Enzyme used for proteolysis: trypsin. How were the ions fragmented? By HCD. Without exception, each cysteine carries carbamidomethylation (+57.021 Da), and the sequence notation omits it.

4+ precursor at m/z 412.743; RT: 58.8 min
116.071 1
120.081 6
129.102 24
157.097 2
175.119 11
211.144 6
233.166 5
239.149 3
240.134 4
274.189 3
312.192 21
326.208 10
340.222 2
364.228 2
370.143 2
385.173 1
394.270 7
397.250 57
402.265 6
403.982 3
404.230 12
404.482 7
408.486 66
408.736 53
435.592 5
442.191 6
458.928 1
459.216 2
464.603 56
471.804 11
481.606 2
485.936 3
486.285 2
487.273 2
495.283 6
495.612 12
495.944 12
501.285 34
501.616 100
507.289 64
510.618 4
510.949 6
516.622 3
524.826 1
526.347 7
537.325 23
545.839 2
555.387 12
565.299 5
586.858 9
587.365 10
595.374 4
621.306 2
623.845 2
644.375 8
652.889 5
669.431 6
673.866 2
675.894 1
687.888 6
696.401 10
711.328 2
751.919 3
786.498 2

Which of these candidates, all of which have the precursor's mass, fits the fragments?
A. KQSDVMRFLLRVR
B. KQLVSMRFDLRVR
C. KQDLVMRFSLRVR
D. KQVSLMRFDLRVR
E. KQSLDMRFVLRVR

KQSDVMRFLLRVR, listed as A. Number of matched b and y ions: 15 for A, 7 for B, 7 for C, 7 for D and 9 for E.

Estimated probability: 99%
Identified fragments: 175.119 y1, 274.189 y2, 402.265 y6^2, 545.839 y8^2, 364.228 y8^3, 595.374 y9^2, 397.250 y9^3, 652.889 y10^2, 435.592 y10^3, 696.401 y11^2, 464.603 y11^3, 507.289 y12^3, 459.216 b4, 687.888 b11^2, 458.928 b11^3, 526.347 y4-NH3, 786.498 y6-NH3, 471.804 y7-NH3^2, 537.325 y8-NH3^2, 586.858 y9-NH3^2, 644.375 y10-NH3^2, 751.919 y12-NH3^2, 239.149 b2-H2O, 240.134 b2-NH3, 442.191 b4-NH3, 408.486 p-NH3^4, 120.081 Imm-F, 408.736 p-NH3^4 iso1, 587.365 y9-NH3^2 iso1